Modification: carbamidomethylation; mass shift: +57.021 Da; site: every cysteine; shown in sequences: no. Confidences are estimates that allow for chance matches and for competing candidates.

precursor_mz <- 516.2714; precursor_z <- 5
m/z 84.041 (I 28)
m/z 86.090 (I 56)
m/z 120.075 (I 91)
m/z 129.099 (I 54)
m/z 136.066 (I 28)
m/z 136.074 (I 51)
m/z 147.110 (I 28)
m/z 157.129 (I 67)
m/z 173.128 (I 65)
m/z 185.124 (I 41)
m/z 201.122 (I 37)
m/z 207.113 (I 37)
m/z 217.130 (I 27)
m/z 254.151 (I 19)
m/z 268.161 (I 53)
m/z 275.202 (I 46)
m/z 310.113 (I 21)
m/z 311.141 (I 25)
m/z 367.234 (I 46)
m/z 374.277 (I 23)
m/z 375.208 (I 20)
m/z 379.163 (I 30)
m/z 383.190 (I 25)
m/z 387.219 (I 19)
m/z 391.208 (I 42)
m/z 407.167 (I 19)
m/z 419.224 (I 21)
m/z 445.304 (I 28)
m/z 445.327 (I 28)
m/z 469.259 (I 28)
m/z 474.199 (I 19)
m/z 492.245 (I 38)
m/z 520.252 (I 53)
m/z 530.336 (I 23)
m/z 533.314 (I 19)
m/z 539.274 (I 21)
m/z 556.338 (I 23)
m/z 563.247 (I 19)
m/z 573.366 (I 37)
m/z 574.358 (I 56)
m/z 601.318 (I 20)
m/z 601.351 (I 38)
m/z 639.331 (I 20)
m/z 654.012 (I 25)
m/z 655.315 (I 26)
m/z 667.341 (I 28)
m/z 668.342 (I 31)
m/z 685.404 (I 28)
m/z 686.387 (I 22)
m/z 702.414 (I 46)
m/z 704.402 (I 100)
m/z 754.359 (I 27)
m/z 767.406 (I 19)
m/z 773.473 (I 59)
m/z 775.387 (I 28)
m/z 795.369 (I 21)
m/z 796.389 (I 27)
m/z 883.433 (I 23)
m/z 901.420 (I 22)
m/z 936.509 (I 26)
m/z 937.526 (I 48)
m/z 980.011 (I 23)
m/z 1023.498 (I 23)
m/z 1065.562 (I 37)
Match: AITVFSPDGHLFQVEYAQEAVKK (strong)
Modifications: none | Formula: C119H181N29O35 | Mass error: -2.7 ppm | Matched intensity: 25% | Cleavages seen: 8 of 22 | Observed mass: 2576.321 Da | Residues whose order the peaks leave open: A1-F5, P7-V14, Y16-A17, E19-A20
Explained peaks: y5 = 574.358, b3-H2O = 268.161, int. PDGHL = 520.252, imm(Y) = 136.074, y6 = 702.414, b4-H2O = 367.234, y2 = 275.202, y9 = 1065.562, y8 = 936.509, y3 = 374.277, y5-H2O = 556.338, y17++ = 980.011, y18++ = 1023.498, int. DGH = 310.113, int. PDGH = 407.167

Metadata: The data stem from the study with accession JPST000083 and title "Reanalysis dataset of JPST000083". Organism of origin: Homo sapiens. Sample conditions: strain: 414C2 induced pluripotent stem cell line; material: cells. Cleaved with trypsin. MS used: TripleTOF 5600.